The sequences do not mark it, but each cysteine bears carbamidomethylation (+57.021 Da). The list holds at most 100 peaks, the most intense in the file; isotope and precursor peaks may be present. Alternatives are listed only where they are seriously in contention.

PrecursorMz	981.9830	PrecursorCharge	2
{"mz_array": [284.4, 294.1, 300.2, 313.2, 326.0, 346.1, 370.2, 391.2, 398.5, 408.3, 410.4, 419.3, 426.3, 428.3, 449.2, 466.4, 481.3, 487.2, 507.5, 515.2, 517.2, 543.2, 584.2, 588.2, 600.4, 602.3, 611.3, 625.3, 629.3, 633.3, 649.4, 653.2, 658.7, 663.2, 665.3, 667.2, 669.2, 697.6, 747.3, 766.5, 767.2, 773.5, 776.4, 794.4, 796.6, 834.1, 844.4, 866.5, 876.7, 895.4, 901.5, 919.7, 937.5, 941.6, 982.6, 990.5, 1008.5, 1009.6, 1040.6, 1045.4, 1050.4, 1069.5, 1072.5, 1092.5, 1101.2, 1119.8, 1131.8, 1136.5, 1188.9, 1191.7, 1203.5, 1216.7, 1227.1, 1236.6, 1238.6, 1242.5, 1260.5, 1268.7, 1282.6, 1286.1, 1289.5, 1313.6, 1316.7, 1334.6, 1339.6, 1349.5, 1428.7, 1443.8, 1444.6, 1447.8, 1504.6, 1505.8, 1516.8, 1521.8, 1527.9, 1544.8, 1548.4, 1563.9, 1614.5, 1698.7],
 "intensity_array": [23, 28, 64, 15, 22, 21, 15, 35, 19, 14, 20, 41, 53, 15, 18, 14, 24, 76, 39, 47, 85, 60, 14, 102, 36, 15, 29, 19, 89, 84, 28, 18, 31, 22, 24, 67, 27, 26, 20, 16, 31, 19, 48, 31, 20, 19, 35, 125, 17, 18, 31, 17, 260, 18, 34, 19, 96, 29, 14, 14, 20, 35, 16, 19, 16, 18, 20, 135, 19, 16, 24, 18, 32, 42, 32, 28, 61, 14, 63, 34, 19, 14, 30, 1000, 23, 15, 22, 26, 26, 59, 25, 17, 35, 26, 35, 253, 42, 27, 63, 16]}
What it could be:
* TDMAPLPTQAAYDAEQLK, very strong
Molecular formula: C85H135N21O30S; Calculated monoisotopic mass: 1961.9404 Da; Matched intensity: 51%; Bonds covered: 10 of 17; Neutral mass: 1961.951 Da; Order not shown by the fragments: T1-A4, P7-T8, E15-K18
Explained peaks:
a4 391.2
y4 517.2
y5 588.2
b6-H2O 611.3
b6 629.3
y7 866.5
y8 937.5
y9 1008.5
a11 1069.5
y10 1136.5
b12-H2O 1242.5
b12 1260.5
y12-H2O 1316.7
y12 1334.6
b14-H2O 1428.7
y13 1447.8
y14 1544.8

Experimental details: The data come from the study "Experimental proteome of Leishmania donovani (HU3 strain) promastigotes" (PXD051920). organism=Leishmania donovani. The sample was digested using trypsin. Recorded on LTQ Orbitrap Velos. Fragment m/z values are accurate only to about 0.5.